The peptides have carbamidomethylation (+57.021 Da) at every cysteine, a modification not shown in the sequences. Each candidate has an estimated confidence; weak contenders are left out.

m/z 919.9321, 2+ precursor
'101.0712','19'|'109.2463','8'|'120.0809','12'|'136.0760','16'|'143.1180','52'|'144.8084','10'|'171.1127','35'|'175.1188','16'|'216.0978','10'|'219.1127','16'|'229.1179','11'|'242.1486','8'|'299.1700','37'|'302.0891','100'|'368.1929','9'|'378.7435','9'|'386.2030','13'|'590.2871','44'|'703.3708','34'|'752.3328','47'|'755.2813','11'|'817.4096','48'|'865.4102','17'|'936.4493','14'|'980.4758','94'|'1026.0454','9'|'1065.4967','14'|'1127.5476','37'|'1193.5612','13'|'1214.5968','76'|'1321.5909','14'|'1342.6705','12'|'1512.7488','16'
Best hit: AFVEAQQEALGSFGDNR
Certainty: 99%
Competing matches: n/a
Modifications: none; Calculated mass: 1837.8595 Da; Mass error: -5.3 ppm; Matched intensity: 26%; Backbone bonds with an ion: 8 of 16; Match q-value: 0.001; Protein match: Biotin carboxylase (BSQ49_03630, A0A3Q8CYB0); Position in protein: 180-196; Organism: Liquorilactobacillus hordei; Stretches of unproven order: A1-F2, V3-A5, G11-N16
Fragment matches:
immonium Q	101.0712
immonium F	120.0809
y1	175.1188
b2	219.1127
ALG internal	242.1486
y7	752.3328
y8	865.4102
y9	936.4493
y10	1065.4967
b11-NH3	1127.5476
y11	1193.5612
y12	1321.5909

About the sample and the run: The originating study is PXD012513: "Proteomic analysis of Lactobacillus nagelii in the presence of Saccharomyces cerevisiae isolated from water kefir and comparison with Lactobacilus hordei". The sample: organism: Liquorilactobacillus hordei; strain: TMW 1.1822; material: whole culture cells; treatment: none (single culture); time: 10 hour; medium: water kefir medium. Digestion: trypsin. The spectra come from Q Exactive HF, and fragmentation was by HCD.